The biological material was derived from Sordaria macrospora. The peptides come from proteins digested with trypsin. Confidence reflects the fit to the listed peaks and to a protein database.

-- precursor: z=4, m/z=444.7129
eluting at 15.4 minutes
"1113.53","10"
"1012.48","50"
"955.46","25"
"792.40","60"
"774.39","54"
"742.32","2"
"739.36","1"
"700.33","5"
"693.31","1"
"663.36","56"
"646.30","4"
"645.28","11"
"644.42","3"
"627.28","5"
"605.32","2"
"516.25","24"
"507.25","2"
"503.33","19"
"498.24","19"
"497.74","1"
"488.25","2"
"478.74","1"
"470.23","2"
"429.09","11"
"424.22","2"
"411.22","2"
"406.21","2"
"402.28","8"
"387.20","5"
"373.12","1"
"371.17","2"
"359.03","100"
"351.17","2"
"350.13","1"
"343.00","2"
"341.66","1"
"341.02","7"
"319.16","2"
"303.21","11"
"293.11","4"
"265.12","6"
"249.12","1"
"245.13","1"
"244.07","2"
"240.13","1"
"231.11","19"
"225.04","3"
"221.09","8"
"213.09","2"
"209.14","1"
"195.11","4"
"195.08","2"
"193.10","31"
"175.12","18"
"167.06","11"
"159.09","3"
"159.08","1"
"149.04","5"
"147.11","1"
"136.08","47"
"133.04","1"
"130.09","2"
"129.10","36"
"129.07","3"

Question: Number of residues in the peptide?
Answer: Length: 14 residues.

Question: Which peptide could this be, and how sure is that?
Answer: EFKEETGYEC(cam)TVKR
Confidence in the match: 0.99

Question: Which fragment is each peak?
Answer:
| m/z | ion |
|---|---|
| 133.04 | C(cam) immonium |
| 136.08 | Y immonium |
| 159.08 | internal-TG |
| 175.12 | y1 |
| 193.10 | internal-GY-CO |
| 221.09 | internal-GY |
| 249.12 | a2 |
| 265.12 | internal-YE-CO |
| 293.11 | internal-YE |
| 303.21 | y2 |
| 319.16 | y7^3 |
| 350.13 | internal-GYE |
| 387.20 | b3-H2O |
| 402.28 | y3 |
| 497.74 | y8-H2O^2 |
| 498.24 | y8-NH3^2 |
| 503.33 | y4 |
| 516.25 | b4-H2O |
| 645.28 | b5-H2O |
| 663.36 | y5 |
| 774.39 | y6-H2O |
| 792.40 | y6 |
| 955.46 | y7 |
| 1012.48 | y8 |
| 1113.53 | y9 |

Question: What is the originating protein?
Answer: Nudix hydrolase domain-containing protein (SMACR_08825, A0A8S8ZEF6), residues 177 to 190.

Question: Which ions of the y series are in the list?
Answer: y1, y2, y3, y4, y5, y6, y7, y8 and y9.

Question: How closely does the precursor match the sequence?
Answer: The computed m/z is 444.7122; the error is therefore +1.6 ppm.

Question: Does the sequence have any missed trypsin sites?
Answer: It contains 2, located after K3 and K13.